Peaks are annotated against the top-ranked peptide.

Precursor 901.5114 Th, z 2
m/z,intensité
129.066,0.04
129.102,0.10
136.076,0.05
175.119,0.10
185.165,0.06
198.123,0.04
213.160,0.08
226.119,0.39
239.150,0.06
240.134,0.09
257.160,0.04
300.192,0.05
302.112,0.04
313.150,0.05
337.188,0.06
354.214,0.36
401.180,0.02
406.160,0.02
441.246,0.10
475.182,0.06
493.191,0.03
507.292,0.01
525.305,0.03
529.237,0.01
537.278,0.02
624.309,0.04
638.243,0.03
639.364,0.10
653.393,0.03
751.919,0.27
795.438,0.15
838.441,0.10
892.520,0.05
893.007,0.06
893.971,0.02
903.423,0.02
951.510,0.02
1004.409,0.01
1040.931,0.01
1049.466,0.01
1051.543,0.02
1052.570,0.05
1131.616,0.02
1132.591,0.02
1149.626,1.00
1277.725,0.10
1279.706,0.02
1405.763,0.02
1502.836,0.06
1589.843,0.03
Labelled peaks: y1 +R = 175.119, y4 +AYQ = 537.278, y5 +S = 624.309, y7 +TL = 838.441, y9 +TI = 1052.570, y10 +P = 1149.626, y11 +K = 1277.725, y11(2+) = 639.364, y12 +Q = 1405.763, y13 +P = 1502.836, y13(2+) = 751.919, y14 +S = 1589.843, y14(2+) = 795.438, b2 +VL = 213.160, b3 +S = 300.192, b5 +PQ = 525.305, b6 +K = 653.393, y10-H2O = 1131.616, y10-NH3 = 1132.591, b5-H2O = 507.292, a2 = 185.165, prec-H2O(2+) = 892.520, prec-NH3(2+) = 893.007, int. PQ-CO = 198.123, int. PQ = 226.119, int. QK = 257.160, int. SPQ = 313.150, int. PQK = 354.214, int. SPQK = 441.246, immonium Y = 136.076
Likeliest peptide: VLSPQKPTITLSAYQR (confidence 0.99)
PTMs: none; Mass error: -0.9 ppm; Matched intensity: 83%; Bond coverage: 10 of 15; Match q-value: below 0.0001; Source protein: Nuclear pore complex protein Nup88 (Nup88, Q8CEC0); Location: 708-723; Organism: Mus musculus; Precursor neutral mass: 1801.008 Da

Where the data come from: The sample material stems from Mus musculus. Experimental condition: material: nuclear extract; extract: GFP-trap immunoprecipitate. Digestion enzyme: trypsin. Setup: Q Exactive HF-X, HCD.